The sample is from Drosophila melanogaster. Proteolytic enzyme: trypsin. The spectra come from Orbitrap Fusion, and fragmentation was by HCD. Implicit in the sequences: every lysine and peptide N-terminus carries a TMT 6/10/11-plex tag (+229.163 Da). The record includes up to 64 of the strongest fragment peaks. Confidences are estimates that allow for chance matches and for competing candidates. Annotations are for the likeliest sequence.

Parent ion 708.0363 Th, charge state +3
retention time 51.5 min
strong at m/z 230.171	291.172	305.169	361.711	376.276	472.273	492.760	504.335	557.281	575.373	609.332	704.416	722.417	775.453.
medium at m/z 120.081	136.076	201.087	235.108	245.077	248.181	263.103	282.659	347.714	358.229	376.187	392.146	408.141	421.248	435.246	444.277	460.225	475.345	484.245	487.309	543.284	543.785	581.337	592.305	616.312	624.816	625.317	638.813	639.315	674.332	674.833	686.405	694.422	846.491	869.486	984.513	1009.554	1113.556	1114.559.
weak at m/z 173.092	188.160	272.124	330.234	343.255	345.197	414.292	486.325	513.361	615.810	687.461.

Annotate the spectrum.
m/z 376.276: y1+
m/z 504.335: y2+
m/z 575.373: y3+
m/z 704.416: y4+
m/z 775.453: y5+
m/z 846.491: y6+
m/z 1009.554: y7+
m/z 358.229: b1+
m/z 472.273: b2+
m/z 609.332: b3+
m/z 305.169: b3++
m/z 722.417: b4+
m/z 361.711: b4++
m/z 869.486: b5+
m/z 435.246: b5++
m/z 984.513: b6+
m/z 492.760: b6++
m/z 1113.556: b7+
m/z 557.281: b7++
m/z 638.813: b8++
m/z 674.332: b9++
m/z 486.325: y2-H2O+
m/z 487.309: y2-NH3+
m/z 686.405: y4-H2O+
m/z 592.305: b3-NH3+
m/z 484.245: b6-NH3++
m/z 330.234: a1+
m/z 444.277: a2+
m/z 581.337: a3+
m/z 694.422: a4+
m/z 173.092: internal AE-CO
m/z 201.087: internal AE
m/z 235.108: internal YA
m/z 245.077: internal DE
m/z 263.103: internal FD
m/z 272.124: internal AAE
m/z 376.187: internal LFD
m/z 392.146: internal FDE
m/z 408.141: internal DEY
m/z 120.081: F immonium
m/z 136.076: Y immonium
m/z 230.171: cleaved tag
m/z 639.315: b8++ M+1
m/z 674.833: b9++ M+1
m/z 1114.559: b7+ M+1

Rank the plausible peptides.
QNHLFDEYAAEAQK - 0.99

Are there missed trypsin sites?
No.

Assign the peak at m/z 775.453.
The peak at m/z 775.453 is assigned to y5+, which represents the last 5 residues (AEAQK), charge 1+.

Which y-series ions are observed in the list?
y1, y2, y3, y4, y5, y6 and y7.

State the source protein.
Cysteine--tRNA ligase, cytoplasmic (CysRS, Q7KN90), residues 99 to 112.